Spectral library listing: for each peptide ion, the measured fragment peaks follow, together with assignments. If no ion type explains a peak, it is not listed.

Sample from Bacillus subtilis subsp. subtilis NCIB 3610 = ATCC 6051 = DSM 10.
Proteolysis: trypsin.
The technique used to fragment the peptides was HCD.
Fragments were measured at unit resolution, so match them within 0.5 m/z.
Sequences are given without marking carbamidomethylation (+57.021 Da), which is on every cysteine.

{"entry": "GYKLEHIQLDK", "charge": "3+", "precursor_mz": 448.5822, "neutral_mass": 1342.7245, "data": [[375.4, 100, "y9^3 or y3"], [377.5, 95, "y6^2"], [498.5, 86, "y8^2"], [562.3, 85, "y9^2"], [262.2, 71, "y2"], [365.0, 68, "b6^2"], [616.3, 68, "y5"], [503.2, 65, "y4"], [485.2, 59, "b8^2"], [429.8, 58, "y10^3"], [753.4, 37, "y6"], [221.1, 31, "b2"], [432.7, 27, "y7-H2O^2"], [617.3, 26, "y5 iso1"], [553.5, 24, "y9-H2O^2"], [462.1, 23, "b4"], [882.4, 22, "y7"]]}
Confidence in the match: high

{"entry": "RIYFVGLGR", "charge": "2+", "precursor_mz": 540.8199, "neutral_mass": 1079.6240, "data": [[327.1, 100, "y3-H2O"], [924.5, 89, "y8"], [811.3, 67, "y7"], [736.3, 60, "b6"], [648.3, 54, "y6"], [563.2, 40, "b4-NH3"], [253.1, 39, "b2-NH3"], [631.3, 37, "y6-NH3"]]}
Confidence in the match: high